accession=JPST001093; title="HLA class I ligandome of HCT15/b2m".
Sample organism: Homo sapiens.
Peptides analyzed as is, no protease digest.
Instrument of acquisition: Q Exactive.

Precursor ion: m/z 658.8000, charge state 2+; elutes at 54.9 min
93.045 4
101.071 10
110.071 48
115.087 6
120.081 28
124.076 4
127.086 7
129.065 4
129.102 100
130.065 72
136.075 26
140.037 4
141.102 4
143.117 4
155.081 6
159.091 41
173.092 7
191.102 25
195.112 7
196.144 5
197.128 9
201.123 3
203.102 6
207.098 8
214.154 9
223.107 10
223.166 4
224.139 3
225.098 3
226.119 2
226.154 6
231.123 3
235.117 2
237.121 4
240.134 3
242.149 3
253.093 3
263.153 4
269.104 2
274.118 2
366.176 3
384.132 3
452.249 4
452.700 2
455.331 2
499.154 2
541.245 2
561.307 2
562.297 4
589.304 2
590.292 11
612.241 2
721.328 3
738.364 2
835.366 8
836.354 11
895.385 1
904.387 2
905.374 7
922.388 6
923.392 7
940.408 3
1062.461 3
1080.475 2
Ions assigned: 110.07 imm H; 159.09 imm W; 191.10 y2; 590.29 b5-NH3; 836.35 b7-NH3; 101.07 a1; 214.15 a2; 835.37 b7-H2O; 923.39 b8-NH3; 173.09 y2-H2O; 452.25 b4-H2O; 224.14 b2-H2O; 384.13 int(DHM); 721.33 b6-NH3; 366.18 int(LDH); 242.15 b2; 940.41 b8; 589.30 b5-H2O; 738.36 b6
Match: QLLDHMDSWTA
Confidence: 90%
Modifications: none | Error: -0.9 ppm | Intensity explained: 34% | Protein match: Transmembrane protein 209 (TMEM209, Q96SK2) | Order not fixed by the main ion series: Q1-L2, L3-M6, D7-S8, T10-A11